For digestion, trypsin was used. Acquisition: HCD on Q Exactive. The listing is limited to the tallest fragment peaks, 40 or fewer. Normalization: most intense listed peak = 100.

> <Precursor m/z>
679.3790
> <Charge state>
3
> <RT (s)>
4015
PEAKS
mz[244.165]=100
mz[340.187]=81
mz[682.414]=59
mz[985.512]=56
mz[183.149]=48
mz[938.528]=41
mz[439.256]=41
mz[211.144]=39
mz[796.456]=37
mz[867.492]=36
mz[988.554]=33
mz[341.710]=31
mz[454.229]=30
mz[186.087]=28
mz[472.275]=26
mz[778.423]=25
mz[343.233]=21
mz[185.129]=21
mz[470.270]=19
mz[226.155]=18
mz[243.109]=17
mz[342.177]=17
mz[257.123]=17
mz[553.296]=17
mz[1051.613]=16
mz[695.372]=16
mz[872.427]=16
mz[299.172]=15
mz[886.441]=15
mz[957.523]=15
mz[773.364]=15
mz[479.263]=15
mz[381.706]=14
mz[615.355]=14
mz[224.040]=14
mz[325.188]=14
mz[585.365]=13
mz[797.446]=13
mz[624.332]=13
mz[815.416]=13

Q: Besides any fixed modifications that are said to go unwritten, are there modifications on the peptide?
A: No modifications to list.

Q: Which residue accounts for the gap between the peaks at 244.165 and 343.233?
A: The residue matching the gap of 99.068 is valine (V), residue mass 99.068.

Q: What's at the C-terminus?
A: That is lysine (K).

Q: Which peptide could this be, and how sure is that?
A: VKNQVMDGLLAANPIEVPK
P(correct): 99%

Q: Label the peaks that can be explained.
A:
185.129	int LA
186.087	int AN
211.144	b2-NH3
226.155	y2-H2O
243.109	int NQ
244.165	y2
257.123	int AAN
325.188	b3-NH3
340.187	int PIE
341.710	y6²⁺
342.177	b6-NH3²⁺
343.233	y3
439.256	int PIEV
454.229	int NPIE
470.270	b4
472.275	y4
585.365	y5
682.414	y6
796.456	y7
867.492	y8
872.427	b8
938.528	y9
957.523	a9
985.512	b9
1051.613	y10

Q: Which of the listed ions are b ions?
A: b4, b8 and b9.

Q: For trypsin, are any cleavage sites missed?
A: Yes; the enzyme missed 1, after K2.